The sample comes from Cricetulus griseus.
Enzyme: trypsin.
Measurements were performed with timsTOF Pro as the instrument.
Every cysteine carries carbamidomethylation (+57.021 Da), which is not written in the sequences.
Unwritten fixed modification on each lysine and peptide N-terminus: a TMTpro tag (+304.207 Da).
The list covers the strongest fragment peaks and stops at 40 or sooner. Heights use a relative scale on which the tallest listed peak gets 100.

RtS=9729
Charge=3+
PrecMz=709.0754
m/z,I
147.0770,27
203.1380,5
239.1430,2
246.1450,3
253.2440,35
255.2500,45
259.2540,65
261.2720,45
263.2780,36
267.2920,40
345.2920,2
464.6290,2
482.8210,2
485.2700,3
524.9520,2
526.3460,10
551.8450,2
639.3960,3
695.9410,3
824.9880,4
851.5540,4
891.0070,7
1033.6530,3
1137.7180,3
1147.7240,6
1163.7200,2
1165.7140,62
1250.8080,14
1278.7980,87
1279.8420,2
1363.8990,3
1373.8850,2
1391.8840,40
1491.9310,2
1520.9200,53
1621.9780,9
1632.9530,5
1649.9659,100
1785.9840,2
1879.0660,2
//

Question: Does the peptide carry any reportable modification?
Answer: No modifications to list.

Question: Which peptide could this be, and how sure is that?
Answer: KGGISNILEEMVVQ (99%)

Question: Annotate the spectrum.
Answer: 147.0770 [y1] | 246.1450 [y2] | 851.5540 [b3] | 482.8210 [b4++] | 526.3460 [b5++] | 1165.7140 [b6] | 1278.7980 [b7] | 1391.8840 [b8] | 1520.9200 [b9] | 1649.9659 [b10] | 891.0070 [b11++] | 1033.6530 [b5-H2O] | 1373.8850 [b8-H2O] | 1632.9530 [b10-NH3] | 1137.7180 [a6] | 1250.8080 [a7] | 1621.9780 [a10]

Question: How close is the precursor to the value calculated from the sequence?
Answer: Error in ppm: -3.1 (calculated m/z 709.0776).

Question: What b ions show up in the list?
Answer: b3, b4, b5, b6, b7, b8, b9, b10 and b11.